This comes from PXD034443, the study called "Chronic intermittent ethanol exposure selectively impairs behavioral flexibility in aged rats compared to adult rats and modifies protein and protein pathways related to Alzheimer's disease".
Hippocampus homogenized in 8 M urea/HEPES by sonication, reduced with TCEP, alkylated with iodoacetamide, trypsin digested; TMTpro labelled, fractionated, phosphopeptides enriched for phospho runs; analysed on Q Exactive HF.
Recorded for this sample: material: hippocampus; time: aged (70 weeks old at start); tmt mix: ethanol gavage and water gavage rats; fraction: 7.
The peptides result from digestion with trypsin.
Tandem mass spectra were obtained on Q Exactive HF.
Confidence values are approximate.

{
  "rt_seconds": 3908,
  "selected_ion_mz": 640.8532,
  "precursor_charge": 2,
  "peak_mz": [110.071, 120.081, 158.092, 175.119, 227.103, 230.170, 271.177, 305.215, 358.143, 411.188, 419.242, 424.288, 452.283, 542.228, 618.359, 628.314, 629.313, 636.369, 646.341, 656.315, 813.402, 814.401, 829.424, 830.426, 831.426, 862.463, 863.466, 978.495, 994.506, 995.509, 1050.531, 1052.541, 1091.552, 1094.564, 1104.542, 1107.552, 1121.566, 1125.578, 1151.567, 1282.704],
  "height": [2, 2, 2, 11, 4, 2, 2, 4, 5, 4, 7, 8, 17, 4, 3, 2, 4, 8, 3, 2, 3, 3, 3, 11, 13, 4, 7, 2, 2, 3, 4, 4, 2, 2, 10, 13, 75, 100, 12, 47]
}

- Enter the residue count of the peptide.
  It has 8 residues.

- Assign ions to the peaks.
  175.119,y1
419.242,y3
829.424,y7
452.283,b1
636.369,b3
862.463,b5
158.092,y1-NH3
271.177,y2-NH3
628.314,y5-NH3
618.359,b3-H2O
424.288,a1
120.081,F immonium
305.215,whole tag

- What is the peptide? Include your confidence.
  - [+304.2071]-FPSPEMIR: 0.99

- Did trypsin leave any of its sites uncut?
  Zero missed sites.

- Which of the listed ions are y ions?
  y1, y3 and y7.